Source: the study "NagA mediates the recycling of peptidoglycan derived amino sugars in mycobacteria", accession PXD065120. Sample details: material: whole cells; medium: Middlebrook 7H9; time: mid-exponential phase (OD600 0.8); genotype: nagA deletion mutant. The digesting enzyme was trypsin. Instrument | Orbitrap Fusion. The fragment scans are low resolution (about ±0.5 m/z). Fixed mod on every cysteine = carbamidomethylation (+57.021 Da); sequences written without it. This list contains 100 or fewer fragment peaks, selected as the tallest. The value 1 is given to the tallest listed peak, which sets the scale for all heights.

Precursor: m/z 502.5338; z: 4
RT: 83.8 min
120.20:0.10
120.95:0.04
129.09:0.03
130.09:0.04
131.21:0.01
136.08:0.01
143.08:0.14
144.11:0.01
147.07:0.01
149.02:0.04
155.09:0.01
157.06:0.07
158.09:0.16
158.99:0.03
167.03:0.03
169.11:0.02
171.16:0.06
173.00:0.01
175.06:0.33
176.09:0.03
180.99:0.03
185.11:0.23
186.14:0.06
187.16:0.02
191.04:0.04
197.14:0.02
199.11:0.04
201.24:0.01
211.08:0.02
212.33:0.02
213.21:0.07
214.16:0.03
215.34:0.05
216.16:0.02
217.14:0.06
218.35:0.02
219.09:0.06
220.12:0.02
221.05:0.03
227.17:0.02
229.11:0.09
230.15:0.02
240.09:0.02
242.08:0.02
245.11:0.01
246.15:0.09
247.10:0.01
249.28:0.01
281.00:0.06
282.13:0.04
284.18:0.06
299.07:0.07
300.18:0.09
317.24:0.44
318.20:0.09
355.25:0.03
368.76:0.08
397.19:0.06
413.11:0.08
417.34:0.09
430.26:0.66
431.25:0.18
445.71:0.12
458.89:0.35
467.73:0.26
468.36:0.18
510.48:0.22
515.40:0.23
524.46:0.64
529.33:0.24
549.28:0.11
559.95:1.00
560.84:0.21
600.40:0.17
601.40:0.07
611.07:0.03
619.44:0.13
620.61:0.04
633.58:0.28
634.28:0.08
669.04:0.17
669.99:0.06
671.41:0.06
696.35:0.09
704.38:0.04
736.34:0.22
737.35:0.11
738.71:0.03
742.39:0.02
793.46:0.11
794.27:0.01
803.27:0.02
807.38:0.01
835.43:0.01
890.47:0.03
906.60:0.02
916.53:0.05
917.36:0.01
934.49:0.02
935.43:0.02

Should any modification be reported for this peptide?
No reportable modification.

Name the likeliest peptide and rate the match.
LVDRHDPTLAFAAAVLAAR - secure, 99%

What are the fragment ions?
y1 = 175.06 | y2 = 246.15 | y3 = 317.24 | y4 = 430.26 | y5 = 529.33 | y6 = 600.40 | y7 = 671.41 | y9(2+) = 445.71 | b2 = 213.21 | b6 = 736.34 | b6(2+) = 368.76 | b7(2+) = 417.34 | b8 = 934.49 | b8(2+) = 467.73 | b9(2+) = 524.46 | b10(2+) = 559.95 | b11(2+) = 633.58 | b12(2+) = 669.04 | b13(2+) = 704.38 | y1-18 = 157.06 | y1-17 = 158.09 | y2-17 = 229.11 | b9-18(2+) = 515.40 | a2 = 185.11 | a3 or y3-17 = 300.18 | imm(F) = 120.20 | y4 M+1 = 431.25 | y6 M+1 = 601.40 | b6 M+1 = 737.35